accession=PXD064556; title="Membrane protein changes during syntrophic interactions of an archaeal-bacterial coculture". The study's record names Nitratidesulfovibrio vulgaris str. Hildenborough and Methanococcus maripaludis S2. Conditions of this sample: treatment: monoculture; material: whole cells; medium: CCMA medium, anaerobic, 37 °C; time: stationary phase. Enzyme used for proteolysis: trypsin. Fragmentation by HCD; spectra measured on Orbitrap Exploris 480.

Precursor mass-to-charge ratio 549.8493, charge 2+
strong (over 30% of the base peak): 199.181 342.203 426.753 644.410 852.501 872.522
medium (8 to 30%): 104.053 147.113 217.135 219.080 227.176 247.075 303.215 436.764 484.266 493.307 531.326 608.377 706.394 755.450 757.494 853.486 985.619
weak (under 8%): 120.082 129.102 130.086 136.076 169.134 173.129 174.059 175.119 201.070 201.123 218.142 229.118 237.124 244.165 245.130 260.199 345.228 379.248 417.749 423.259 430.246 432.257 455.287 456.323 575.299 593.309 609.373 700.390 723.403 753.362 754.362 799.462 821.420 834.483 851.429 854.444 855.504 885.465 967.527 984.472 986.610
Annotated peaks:
175.12,y1 +R
303.22,y2 +K
432.26,y3 +E
531.33,y4 +V
644.41,y5 +L
757.49,y6 +I
379.25,y6^2
872.52,y7 +D
436.76,y7^2
493.31,y8^2 +I
227.18,b2 +LI
342.20,b3 +D
455.29,b4 +I
199.18,a2
201.12,internal ID-28
229.12,internal ID
Matches:
* LIDILVEKR [0.99]
Mods: none
Elemental formula: C50H91N13O14
Monoisotopic mass: 1097.6808 Da
Mass error: +2.9 ppm
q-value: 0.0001
Source protein: Acetylglutamate kinase (argB, Q6M154)
Neutral mass: 1097.684 Da
Order not shown by the fragments: none
Likely co-fragmented peptide: MDPFGKYIK/2 at m/z 549.79, with y1 147.11, b2 247.08, y2 260.20, y3 423.26, y5 608.38, y6 755.45, y7 852.50, y8 967.53